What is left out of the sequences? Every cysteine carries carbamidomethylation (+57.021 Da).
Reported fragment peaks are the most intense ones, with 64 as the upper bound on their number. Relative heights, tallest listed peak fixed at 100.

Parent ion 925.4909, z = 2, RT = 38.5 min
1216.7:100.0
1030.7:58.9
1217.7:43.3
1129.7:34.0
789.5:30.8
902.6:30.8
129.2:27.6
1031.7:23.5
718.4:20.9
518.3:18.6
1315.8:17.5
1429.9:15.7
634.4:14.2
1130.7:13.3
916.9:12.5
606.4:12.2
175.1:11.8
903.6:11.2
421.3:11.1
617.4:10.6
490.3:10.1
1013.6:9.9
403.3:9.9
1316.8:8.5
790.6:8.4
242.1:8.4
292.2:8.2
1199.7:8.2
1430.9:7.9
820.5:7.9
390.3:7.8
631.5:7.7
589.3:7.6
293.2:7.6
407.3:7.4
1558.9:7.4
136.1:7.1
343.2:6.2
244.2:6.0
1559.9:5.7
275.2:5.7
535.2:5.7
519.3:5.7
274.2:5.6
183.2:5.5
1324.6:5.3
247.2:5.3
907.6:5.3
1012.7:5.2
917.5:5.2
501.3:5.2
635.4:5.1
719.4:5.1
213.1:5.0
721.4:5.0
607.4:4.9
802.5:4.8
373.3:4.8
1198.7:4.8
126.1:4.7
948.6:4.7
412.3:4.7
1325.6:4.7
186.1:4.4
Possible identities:
  KYENVSVQLASLQSQR	99%
Modifications: none
Molecular formula: C79H132N24O27
Calculated monoisotopic mass: 1848.9694 Da
Mass error: -1.1 ppm
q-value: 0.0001
Taxon: Exaiptasia diaphana
Neutral mass: 1848.967 Da
Peak labels: 136.1 = Y immonium | 175.1 = y(1) | 274.2 = b(2)-H2O | 275.2 = b(2)-NH3 | 292.2 = b(2) | 373.3 = y(3)-NH3 | 390.3 = y(3) | 403.3 = b(3)-H2O | 421.3 = b(3) | 501.3 = y(4)-NH3 | 518.3 = y(4) or b(4)-NH3 | 535.2 = b(4) | 606.4 = a(5) | 617.4 = b(5)-NH3 | 631.5 = y(5) | 634.4 = b(5) | 635.4 = b(5) M+1 | 718.4 = y(6) | 719.4 = y(6) M+1 | 721.4 = b(6) | 789.5 = y(7) | 790.6 = y(7) M+1 | 802.5 = b(7)-H2O | 820.5 = b(7) | 902.6 = y(8) | 903.6 = y(8) M+1 | 916.9 = prec-H2O++ | 948.6 = b(8) | 1012.7 = y(9)-H2O | 1013.6 = y(9)-NH3 | 1030.7 = y(9) | 1031.7 = y(9) M+1 | 1129.7 = y(10) | 1130.7 = y(10) M+1 | 1198.7 = y(11)-H2O | 1199.7 = y(11)-NH3 | 1216.7 = y(11) | 1217.7 = y(11) M+1 | 1315.8 = y(12) | 1316.8 = y(12) M+1 | 1429.9 = y(13) | 1430.9 = y(13) M+1 | 1558.9 = y(14) | 1559.9 = y(14) M+1

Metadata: Organism(s): Exaiptasia diaphana. Recorded for this sample: material: host tissue fraction (symbionts removed). Protein digestion was performed with trypsin. Acquisition details: instrument Orbitrap Fusion Lumos, fragmentation HCD. Fragment masses are of low resolution, good to about 0.5 m/z.